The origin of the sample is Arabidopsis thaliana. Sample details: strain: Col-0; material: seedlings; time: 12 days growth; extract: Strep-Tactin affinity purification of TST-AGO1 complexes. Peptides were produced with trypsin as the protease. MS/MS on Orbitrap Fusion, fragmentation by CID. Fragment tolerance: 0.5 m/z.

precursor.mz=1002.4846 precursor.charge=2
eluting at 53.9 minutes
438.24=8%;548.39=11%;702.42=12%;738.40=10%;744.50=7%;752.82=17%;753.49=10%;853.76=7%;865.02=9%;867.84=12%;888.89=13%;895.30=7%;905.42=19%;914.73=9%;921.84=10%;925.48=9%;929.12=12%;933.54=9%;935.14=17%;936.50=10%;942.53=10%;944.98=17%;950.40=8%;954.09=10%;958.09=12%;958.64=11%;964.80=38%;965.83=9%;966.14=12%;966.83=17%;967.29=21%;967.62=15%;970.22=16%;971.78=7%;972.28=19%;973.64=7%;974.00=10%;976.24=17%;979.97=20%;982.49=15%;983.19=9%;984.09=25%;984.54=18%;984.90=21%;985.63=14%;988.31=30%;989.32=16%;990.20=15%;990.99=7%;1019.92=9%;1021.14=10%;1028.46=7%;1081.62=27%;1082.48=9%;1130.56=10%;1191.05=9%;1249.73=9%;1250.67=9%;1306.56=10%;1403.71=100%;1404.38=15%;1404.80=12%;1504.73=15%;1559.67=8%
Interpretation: SQNGLTPGPAPGFENFAGSR [90%]
Theoretical neutral mass: 2002.9497 Da; Error: +2.5 ppm; Explained intensity: 26%; Backbone bonds with an ion: 7 of 19; Stretches of unproven order: S1-Q2, N3-L5, P9-A10, G12-R20
Peak labels:
438.24=8% = unknown;548.39=11% = unknown;702.42=12% = y14++;738.40=10% = b8-NH3;744.50=7% = unknown;752.82=17% = unknown;753.49=10% = unknown;853.76=7% = unknown;865.02=9% = unknown;867.84=12% = unknown;888.89=13% = unknown;895.30=7% = y18++;905.42=19% = b10-H2O;914.73=9% = unknown;921.84=10% = unknown;925.48=9% = unknown;929.12=12% = unknown;933.54=9% = unknown;935.14=17% = unknown;936.50=10% = unknown;942.53=10% = unknown;944.98=17% = unknown;950.40=8% = unknown;954.09=10% = unknown;958.09=12% = unknown;958.64=11% = unknown;964.80=38% = unknown;965.83=9% = unknown;966.14=12% = unknown;966.83=17% = unknown;967.29=21% = unknown;967.62=15% = unknown;970.22=16% = unknown;971.78=7% = unknown;972.28=19% = unknown;973.64=7% = unknown;974.00=10% = unknown;976.24=17% = unknown;979.97=20% = unknown;982.49=15% = unknown;983.19=9% = unknown;984.09=25% = unknown;984.54=18% = y9;984.90=21% = unknown;985.63=14% = unknown;988.31=30% = unknown;989.32=16% = unknown;990.20=15% = unknown;990.99=7% = unknown;1019.92=9% = unknown;1021.14=10% = unknown;1028.46=7% = unknown;1081.62=27% = y10;1082.48=9% = y10 iso1;1130.56=10% = unknown;1191.05=9% = unknown;1249.73=9% = y12;1250.67=9% = unknown;1306.56=10% = y13;1403.71=100% = y14;1404.38=15% = unknown;1404.80=12% = unknown;1504.73=15% = y15;1559.67=8% = unknown